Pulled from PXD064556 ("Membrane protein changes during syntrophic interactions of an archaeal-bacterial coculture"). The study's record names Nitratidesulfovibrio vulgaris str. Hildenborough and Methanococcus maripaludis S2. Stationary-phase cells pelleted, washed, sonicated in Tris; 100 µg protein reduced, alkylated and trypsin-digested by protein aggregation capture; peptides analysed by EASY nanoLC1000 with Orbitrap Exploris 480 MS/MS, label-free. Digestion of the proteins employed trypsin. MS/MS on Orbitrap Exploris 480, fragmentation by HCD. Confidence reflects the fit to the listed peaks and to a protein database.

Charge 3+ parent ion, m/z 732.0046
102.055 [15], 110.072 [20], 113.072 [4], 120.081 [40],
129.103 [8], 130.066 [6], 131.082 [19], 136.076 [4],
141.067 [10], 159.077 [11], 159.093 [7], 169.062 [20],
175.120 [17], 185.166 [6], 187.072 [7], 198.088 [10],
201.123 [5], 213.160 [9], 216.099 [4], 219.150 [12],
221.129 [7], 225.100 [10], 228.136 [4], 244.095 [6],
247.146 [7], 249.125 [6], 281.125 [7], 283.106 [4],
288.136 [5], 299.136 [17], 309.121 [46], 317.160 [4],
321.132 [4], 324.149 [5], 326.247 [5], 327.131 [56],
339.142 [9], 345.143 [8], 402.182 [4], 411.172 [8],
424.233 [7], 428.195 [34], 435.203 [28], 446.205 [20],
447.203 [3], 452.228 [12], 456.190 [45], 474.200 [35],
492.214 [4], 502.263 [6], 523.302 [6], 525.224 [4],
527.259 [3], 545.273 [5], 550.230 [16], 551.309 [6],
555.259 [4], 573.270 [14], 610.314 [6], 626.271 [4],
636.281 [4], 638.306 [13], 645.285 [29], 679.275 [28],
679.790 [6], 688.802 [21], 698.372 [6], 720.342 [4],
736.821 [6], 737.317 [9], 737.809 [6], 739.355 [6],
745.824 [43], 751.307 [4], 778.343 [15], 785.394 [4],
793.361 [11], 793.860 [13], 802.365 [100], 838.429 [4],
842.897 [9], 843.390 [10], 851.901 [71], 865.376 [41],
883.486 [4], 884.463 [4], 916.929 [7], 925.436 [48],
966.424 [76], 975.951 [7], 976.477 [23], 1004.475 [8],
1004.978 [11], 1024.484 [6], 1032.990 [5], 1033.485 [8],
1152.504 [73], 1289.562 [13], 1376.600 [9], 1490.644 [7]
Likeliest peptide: EGGTFVLNSHWTSVEDMER
Estimated confidence: 0.99
Error: +5.6 ppm
Cleavages seen: 17 of 18
Taxon: Nitratidesulfovibrio vulgaris
Order not fixed by the main ion series: M17-E18
Marked peaks: 175.120 is y1 +R, 435.203 is y3 +ME, 550.230 is y4 +D, 679.275 is y5 +E, 778.343 is y6 +V, 865.376 is y7 +S, 966.424 is y8 +T, 1152.504 is y9 +W, 1289.562 is y10 +H, 645.285 is y10(2+), 1376.600 is y11 +S, 688.802 is y11(2+), 1490.644 is y12 +N, 745.824 is y12(2+), 802.365 is y13(2+) +L, 851.901 is y14(2+) +V, 925.436 is y15(2+) +F, 975.951 is y16(2+) +T, 1004.475 is y17(2+) +G, 1032.990 is y18(2+) +G, 187.072 is b2 +EG, 244.095 is b3 +G, 345.143 is b4 +T, 492.214 is b5 +F, 636.281 is y10-18(2+), 679.790 is y11-18(2+), 736.821 is y12-18(2+), 737.317 is y12-17(2+), 793.361 is y13-18(2+), 793.860 is y13-17(2+), 842.897 is y14-18(2+), 843.390 is y14-17(2+), 916.929 is y15-17(2+), 169.062 is b2-18, 327.131 is b4-18, 474.200 is b5-18, 573.270 is b6-18, 1024.484 is b10-18, 102.055 is a1, 159.077 is a2, 216.099 is a3, 185.166 is int(VL-28), 213.160 is int(VL), 219.150 is int(FV-28), 221.129 is int(TF-28), 225.100 is int(SH), 228.136 is int(LN), 247.146 is int(FV), 249.125 is int(TF), 288.136 is int(WT), 321.132 is int(NSH-18), 324.149 is int(HW), 339.142 is int(NSH), 452.228 is int(LNSH), 525.224 is int(NSHW), 110.072 is Imm-H, 120.081 is Imm-F, 159.093 is Imm-W, 1004.978 is y17(2+) isotope, 1033.485 is y18(2+) isotope